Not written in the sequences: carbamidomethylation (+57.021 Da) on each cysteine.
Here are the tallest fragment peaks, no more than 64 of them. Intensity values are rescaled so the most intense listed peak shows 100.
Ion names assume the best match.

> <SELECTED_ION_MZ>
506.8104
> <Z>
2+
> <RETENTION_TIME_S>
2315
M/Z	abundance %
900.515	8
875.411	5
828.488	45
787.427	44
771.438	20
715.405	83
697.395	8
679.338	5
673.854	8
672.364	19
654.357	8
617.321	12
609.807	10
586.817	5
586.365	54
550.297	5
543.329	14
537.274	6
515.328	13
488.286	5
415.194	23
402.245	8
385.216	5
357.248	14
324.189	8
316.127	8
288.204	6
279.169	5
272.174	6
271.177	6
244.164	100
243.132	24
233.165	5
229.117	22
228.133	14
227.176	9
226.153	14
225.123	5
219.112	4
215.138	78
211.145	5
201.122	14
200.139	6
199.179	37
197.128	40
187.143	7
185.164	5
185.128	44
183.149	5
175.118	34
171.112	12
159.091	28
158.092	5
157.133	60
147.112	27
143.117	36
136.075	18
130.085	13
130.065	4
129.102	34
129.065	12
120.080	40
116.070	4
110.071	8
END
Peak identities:
mz,ion
175.12,y1 +R
288.20,y2 +L
402.25,y3 +N
515.33,y4 +L
586.37,y5 +A
715.41,y6 +E
828.49,y7 +I
185.13,b2 +AL
158.09,y1-17
271.18,y2-17
385.22,y3-17
697.40,y6-18
157.13,a2
Sequence: ALIEALNLR (99%)
Modified residues: none | Chemical formula: C45H81N13O13 | Theoretical neutral mass: 1011.6077 Da | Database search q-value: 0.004

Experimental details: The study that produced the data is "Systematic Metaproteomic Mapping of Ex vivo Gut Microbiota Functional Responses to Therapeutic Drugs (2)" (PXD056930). Conditions of this sample: organism: human gut metagenome; material: feces (ex vivo cultured gut microbiota). The enzyme used for digestion was trypsin. Which instrument and fragmentation? Orbitrap Exploris 480 and HCD.